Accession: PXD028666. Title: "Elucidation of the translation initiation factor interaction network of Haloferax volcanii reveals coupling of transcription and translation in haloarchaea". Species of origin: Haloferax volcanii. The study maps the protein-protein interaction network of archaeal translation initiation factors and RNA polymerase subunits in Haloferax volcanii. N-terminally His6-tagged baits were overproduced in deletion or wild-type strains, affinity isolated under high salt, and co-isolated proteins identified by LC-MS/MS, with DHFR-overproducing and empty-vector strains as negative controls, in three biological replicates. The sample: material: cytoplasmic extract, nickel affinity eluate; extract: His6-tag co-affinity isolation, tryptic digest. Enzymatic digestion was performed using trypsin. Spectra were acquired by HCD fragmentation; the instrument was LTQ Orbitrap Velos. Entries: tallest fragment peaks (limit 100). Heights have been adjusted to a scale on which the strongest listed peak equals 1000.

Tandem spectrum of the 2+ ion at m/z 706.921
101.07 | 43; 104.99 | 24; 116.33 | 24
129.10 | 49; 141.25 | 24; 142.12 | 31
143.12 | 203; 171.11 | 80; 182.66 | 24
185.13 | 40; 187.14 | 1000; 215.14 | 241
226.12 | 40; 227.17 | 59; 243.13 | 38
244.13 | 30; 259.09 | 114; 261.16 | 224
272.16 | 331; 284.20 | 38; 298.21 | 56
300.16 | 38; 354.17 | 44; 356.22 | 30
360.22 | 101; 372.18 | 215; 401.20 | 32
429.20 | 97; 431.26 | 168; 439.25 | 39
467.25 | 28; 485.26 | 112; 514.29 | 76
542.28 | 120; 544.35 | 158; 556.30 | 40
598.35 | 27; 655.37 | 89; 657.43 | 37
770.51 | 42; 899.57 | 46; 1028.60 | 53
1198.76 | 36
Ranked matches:
  TLGIEELIIAVNK - 99%
Modified residues: none
Formula: C64H113N15O20
Bond coverage: 10 of 12
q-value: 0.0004
Neutral mass: 1411.827 Da
Marked peaks: y1-H2O+ 129.10 | int LG-CO 143.12 | int LG 171.11 | int IA 185.13 | a2+ 187.14 | b2+ 215.14 | int LI 227.17 | int IE 243.13 | y2-NH3+ 244.13 | int EE 259.09 | y2+ 261.16 | b3+ 272.16 | int LGI 284.20 | int IIA 298.21 | int GIE 300.16 | int IEE-H2O 354.17 | int ELI 356.22 | y3+ 360.22 | int IEE 372.18 | int GIEE 429.20 | y4+ 431.26 | int IEEL 485.26 | b5+ 514.29 | y5+ 544.35 | y6+ 657.43 | y7+ 770.51 | y8+ 899.57 | y9+ 1028.60